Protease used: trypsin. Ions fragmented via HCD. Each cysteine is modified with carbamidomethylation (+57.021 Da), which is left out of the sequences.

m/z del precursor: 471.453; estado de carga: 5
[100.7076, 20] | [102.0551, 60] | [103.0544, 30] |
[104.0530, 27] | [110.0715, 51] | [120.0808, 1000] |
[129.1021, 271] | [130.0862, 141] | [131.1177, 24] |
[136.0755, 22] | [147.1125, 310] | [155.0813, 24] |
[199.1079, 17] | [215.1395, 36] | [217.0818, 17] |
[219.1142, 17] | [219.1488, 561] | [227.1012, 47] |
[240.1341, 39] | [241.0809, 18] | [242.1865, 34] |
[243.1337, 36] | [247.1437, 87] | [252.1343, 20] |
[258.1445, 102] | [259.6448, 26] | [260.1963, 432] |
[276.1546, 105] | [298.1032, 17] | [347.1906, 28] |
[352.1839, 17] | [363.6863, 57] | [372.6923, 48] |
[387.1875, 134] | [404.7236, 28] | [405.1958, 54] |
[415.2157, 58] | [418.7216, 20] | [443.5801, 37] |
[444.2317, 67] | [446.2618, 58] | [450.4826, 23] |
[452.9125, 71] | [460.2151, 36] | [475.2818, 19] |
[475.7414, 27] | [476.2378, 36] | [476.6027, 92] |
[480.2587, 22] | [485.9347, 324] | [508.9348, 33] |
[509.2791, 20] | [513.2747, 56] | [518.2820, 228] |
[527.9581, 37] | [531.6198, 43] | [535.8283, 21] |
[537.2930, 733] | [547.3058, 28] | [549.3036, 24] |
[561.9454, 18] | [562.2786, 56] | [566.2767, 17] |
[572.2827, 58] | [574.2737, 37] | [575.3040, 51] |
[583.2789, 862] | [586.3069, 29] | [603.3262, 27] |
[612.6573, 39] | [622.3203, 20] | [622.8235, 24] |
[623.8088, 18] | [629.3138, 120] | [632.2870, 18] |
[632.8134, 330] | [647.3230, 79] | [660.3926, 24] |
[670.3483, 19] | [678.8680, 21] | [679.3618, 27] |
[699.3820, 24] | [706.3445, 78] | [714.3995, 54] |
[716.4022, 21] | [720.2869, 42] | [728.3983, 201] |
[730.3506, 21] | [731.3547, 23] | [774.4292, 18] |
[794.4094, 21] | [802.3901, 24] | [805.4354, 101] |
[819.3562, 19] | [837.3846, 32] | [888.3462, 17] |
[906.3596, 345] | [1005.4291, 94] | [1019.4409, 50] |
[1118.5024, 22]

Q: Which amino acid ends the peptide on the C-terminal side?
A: Residue: lysine (K).

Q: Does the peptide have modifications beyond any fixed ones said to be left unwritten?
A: No, there is none to report.

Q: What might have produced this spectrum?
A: IQRDVSHNHRLVPGPELEEK
ID confidence: 99%

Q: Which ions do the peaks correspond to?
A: [(102.0551, "immonium E"), (110.0715, "immonium H"), (129.1021, "y1-H2O"), (130.0862, "y1-NH3"), (147.1125, "y1"), (252.1343, "int(PGP)"), (258.1445, "y2-H2O"), (259.6448, "y4²⁺"), (276.1546, "y2"), (363.6863, "y6-H2O²⁺"), (372.6923, "y6²⁺"), (387.1875, "y3-H2O"), (405.1958, "y3"), (415.2157, "b10³⁺"), (418.7216, "b7²⁺"), (452.9125, "b11³⁺"), (475.7414, "b8²⁺"), (485.9347, "b12³⁺"), (513.2747, "b4"), (518.2820, "y4"), (537.2930, "b14³⁺"), (612.6573, "b16³⁺"), (622.3203, "b10²⁺"), (622.8235, "b10²⁺ M+1"), (629.3138, "y5-H2O"), (647.3230, "y5"), (670.3483, "b11-NH3²⁺"), (678.8680, "b11²⁺"), (699.3820, "b6"), (728.3983, "b12²⁺"), (805.4354, "b14²⁺")]
Likely also present: FVSRSEMEADIK/3 at m/z 471.23, with b2 247.1437, y2 260.1963, y4 446.2618, y5 575.3040, y6 706.3445, b7 837.3846